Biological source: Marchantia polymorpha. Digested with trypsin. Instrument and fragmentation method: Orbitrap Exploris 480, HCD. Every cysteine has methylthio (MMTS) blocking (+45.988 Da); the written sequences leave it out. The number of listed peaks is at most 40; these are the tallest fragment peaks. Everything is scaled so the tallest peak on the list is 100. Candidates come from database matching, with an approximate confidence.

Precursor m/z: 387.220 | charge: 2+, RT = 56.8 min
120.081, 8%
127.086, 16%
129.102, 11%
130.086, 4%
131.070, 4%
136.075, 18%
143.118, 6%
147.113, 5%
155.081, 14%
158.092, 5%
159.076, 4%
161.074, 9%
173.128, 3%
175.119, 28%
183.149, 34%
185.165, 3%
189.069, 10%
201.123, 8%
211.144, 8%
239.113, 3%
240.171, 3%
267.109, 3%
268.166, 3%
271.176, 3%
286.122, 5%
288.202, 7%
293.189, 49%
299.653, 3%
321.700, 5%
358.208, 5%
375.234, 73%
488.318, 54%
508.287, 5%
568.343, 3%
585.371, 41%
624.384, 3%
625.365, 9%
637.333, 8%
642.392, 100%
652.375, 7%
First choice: MGPISLR (very strong, 99%)
PTMs: none; Cleavages seen: 6 of 6; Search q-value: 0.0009; Measured neutral mass: 772.425 Da; Stretches of unproven order: none
Annotation:
120.081, 8% [?]
127.086, 16% [int(GP-CO)]
129.102, 11% [?]
130.086, 4% [?]
131.070, 4% [?]
136.075, 18% [?]
143.118, 6% [?]
147.113, 5% [?]
155.081, 14% [int(GP)]
158.092, 5% [y1-NH3]
159.076, 4% [?]
161.074, 9% [a2]
173.128, 3% [int(IS-CO)]
175.119, 28% [y1]
183.149, 34% [int(PI-CO)]
185.165, 3% [?]
189.069, 10% [b2]
201.123, 8% [int(IS)]
211.144, 8% [int(PI)]
239.113, 3% [?]
240.171, 3% [?]
267.109, 3% [?]
268.166, 3% [int(GPI)]
271.176, 3% [y2-NH3]
286.122, 5% [b3]
288.202, 7% [y2]
293.189, 49% [y5²⁺]
299.653, 3% [?]
321.700, 5% [y6²⁺]
358.208, 5% [y3-NH3]
375.234, 73% [y3]
488.318, 54% [y4]
508.287, 5% [?]
568.343, 3% [y5-NH3]
585.371, 41% [y5]
624.384, 3% [y6-H2O]
625.365, 9% [y6-NH3]
637.333, 8% [?]
642.392, 100% [y6]
652.375, 7% [?]